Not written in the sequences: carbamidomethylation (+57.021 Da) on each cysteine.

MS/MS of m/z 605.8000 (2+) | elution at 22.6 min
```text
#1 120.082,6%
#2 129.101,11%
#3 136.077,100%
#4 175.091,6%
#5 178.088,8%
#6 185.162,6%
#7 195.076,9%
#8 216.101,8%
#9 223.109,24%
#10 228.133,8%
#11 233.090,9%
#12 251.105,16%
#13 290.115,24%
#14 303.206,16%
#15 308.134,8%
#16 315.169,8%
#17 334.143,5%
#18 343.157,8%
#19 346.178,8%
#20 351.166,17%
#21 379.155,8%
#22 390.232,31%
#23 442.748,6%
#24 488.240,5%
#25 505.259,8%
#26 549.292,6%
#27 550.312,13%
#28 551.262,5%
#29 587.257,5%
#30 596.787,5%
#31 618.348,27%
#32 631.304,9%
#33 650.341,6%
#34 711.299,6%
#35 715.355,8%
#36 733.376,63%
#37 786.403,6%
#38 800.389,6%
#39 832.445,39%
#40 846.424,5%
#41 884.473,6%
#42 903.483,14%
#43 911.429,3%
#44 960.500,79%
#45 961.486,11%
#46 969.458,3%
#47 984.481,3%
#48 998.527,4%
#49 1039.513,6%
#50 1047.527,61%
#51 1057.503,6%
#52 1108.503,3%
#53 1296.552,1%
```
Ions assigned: 136.08: imm. Y | 960.50: y(10) | 733.38: y(7) | 1047.53: y(11) | 832.45: y(8) | 390.23: y(4) | 618.35: y(6) | 223.11: a(2) | 290.12: b(3)-H2O | 351.17: a(4) | 251.11: b(2) | 303.21: y(3) | 903.48: y(9) | 129.10: y(1)-H2O | 233.09: b(2)-H2O | 379.16: b(4) | 228.13: GAV internal | 315.17: SGAV internal | 505.26: y(5) | 715.36: y(7)-H2O | 488.24: y(5)-NH3 | 596.79: precursor-H2O++
Proposed peptide: YSGAVDLDSGVK
How sure: 0.99
Calculated mass: 1209.5877 Da
Error: -1.9 ppm
Matched intensity: 75%
Bond coverage: 9 of 11
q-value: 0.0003
Source protein: Starch synthase, chloroplastic/amyloplastic (LOC101512422, A0A1S2YD89)
Organism: Cicer arietinum
Measured neutral mass: 1209.585 Da

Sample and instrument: Taxonomy: Cicer arietinum. Phosphoproteome study of chickpea seeds across three sequential developmental phases (nutrient synthesis, accumulation and utilization), spanning the photoheterotrophic developing seed to mature and germinating seeds. TiO2-enriched phosphopeptides from each phase were analysed in triplicate. The enzyme used for digestion was trypsin. Measured on TripleTOF 6600.